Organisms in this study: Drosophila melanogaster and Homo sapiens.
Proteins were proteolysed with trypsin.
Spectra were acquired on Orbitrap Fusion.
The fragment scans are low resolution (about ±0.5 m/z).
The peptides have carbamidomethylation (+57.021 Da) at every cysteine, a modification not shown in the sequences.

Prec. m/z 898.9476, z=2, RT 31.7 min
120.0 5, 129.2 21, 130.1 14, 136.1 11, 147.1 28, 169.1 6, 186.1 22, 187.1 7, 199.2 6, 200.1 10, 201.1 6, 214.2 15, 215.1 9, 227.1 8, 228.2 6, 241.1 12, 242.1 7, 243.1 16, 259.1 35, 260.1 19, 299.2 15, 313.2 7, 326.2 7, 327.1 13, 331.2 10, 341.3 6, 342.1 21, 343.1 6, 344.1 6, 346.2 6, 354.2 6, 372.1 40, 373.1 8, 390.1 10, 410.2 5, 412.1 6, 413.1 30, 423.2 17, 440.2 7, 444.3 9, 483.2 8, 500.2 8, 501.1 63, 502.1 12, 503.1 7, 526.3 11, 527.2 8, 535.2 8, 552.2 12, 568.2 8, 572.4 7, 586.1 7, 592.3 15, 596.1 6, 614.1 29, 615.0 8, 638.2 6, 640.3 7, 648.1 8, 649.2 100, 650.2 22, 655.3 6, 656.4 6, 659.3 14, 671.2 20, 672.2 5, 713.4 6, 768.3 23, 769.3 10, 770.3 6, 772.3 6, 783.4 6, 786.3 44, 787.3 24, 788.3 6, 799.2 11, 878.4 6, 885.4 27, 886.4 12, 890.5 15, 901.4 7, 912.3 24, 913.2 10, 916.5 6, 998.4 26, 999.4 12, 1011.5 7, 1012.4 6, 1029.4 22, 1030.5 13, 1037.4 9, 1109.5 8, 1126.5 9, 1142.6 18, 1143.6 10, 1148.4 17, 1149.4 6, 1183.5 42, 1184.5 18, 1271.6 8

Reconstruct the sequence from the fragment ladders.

The precursor at m/z 898.9476, charge 2+, has a neutral mass of 1795.881 Da.

With water plus a proton (19.018) as the starting point, the y ladder from the C-terminus reads:
y1 147.1: +128.1 = K/Q
y2 260.1: +113.0 = L/I
y3 423.2: +163.1 = Y
y4 552.2: +129.0 = E
y5 649.2: +97.0 = P
y6 786.3: +137.1 = H
y7 885.4: +99.1 = V
y8 998.4: +113.0 = L/I
y9 1126.5: +128.1 = K/Q
y10 1183.5: +57.0 = G
Last y -> MH+ (whole peptide): 613.4 = an unresolved gap

b ions in order from the N-terminus, measured from a proton (1.007):
b? 372.1: +371.1 = an unresolved gap
b? 501.1: +129.0 = E
b? 614.1: +113.0 = L/I
b? 671.2: +57.1 = G
b? 799.2: +128.0 = K/Q
b? 912.3: +113.1 = L/I
b? 1011.5: +99.2 = V
b? 1148.4: +136.9 = H

The steps fix [gap 371.1]ELG(K/Q)LVHPEYL(K/Q), where a mass stands for residues that they leave open. Read L as L or I.

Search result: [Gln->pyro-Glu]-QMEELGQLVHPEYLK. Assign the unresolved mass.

[Gln->pyro-Glu]-QME weighs 371.115, for the gap of 371.1.
The whole peptide comes to 1795.881 Da, against 1795.881 measured.

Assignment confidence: secure
Annotated peaks: Imm-Y (136.1); y1 (147.1); b2 or y2-NH3 (243.1); y2 (260.1); a3 (344.1); b3 (372.1); b3 M+1 (373.1); y3 (423.2); b4 (501.1); b4 M+1 (502.1); y4-NH3 (535.2); y4 (552.2); a5 (586.1); y10²⁺ (592.3); b5-H2O (596.1); b5 (614.1); b5 M+1 (615.0); y5 (649.2); y5 M+1 (650.2); b6 (671.2); b6 M+1 (672.2); y12²⁺ (713.4); y6-H2O (768.3); y6 (786.3); y6 M+1 (787.3); b7 (799.2); y7 (885.4); y7 M+1 (886.4); b8 (912.3); b8 M+1 (913.2); y8 (998.4); y8 M+1 (999.4); b9 (1011.5); b9 M+1 (1012.4); y9-NH3 (1109.5); y9 (1126.5); b10 (1148.4); b10 M+1 (1149.4); y10 (1183.5); y10 M+1 (1184.5)